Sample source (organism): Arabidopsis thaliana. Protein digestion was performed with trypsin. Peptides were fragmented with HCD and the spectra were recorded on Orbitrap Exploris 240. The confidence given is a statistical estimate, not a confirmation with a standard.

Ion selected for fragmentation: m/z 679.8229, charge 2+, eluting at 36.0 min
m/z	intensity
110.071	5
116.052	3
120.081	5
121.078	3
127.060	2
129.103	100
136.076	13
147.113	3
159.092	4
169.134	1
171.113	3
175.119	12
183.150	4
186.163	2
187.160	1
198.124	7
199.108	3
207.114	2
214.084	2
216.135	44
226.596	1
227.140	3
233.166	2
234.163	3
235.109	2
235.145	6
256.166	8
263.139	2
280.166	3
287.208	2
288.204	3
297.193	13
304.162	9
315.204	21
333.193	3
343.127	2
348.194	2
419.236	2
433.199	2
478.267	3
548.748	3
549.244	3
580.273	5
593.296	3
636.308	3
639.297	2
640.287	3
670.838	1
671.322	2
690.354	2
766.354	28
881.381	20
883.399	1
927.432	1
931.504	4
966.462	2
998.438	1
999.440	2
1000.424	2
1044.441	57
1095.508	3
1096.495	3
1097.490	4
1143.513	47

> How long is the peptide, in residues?
It has 10 residues.

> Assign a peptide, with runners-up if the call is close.
SKVYDWFEER (high)

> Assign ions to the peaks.
- 175.119: y1
- 304.162: y2
- 580.273: y4
- 766.354: y5
- 881.381: y6
- 1044.441: y7
- 1143.513: y8
- 636.308: y9^2+
- 216.135: b2
- 315.204: b3
- 478.267: b4
- 593.296: b5
- 198.124: b2-H2O
- 199.108: b2-NH3
- 297.193: b3-H2O
- 287.208: a3
- 235.145: int(VY-CO)
- 263.139: int(VY)
- 120.081: imm(F)
- 136.076: imm(Y)
- 159.092: imm(W)